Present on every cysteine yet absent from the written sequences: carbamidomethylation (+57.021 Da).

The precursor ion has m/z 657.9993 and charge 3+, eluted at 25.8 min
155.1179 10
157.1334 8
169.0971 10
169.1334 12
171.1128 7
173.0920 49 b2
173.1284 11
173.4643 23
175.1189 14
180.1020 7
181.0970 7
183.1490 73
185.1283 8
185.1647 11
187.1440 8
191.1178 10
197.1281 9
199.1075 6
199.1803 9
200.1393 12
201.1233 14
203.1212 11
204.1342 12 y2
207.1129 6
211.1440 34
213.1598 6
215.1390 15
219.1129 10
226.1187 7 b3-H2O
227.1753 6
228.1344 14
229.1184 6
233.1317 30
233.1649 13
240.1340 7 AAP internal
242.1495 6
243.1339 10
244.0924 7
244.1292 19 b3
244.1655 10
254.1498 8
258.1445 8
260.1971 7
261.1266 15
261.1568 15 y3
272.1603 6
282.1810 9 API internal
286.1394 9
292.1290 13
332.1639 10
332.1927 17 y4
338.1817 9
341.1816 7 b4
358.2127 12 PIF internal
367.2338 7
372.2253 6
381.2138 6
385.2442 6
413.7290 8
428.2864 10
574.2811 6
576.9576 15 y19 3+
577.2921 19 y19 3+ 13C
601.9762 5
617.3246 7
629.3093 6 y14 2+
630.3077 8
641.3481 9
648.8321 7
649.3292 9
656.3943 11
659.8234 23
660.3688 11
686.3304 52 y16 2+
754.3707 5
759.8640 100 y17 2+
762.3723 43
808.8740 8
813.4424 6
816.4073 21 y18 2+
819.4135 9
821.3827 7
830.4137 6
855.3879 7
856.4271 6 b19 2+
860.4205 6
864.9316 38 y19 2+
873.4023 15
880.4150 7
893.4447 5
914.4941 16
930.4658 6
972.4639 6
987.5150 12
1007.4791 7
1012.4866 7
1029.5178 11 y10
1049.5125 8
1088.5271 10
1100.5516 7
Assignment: TAAPIFGGGGGGRPNMAQAGGK
Posterior probability: 0.90
Close rivals: none close
Mods: none
Molecular formula: C83H134N28O26S
Calculated mass: 1970.9745 Da
Precursor error: +0.8 ppm
Observed mass: 1970.976 Da
Residues whose order the peaks leave open: T1-A2, R13-Q18, G21-K22

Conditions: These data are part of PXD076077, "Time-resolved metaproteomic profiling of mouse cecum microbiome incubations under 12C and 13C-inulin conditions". Proteolysis: trypsin. Instrument = Orbitrap Fusion; fragmentation = HCD.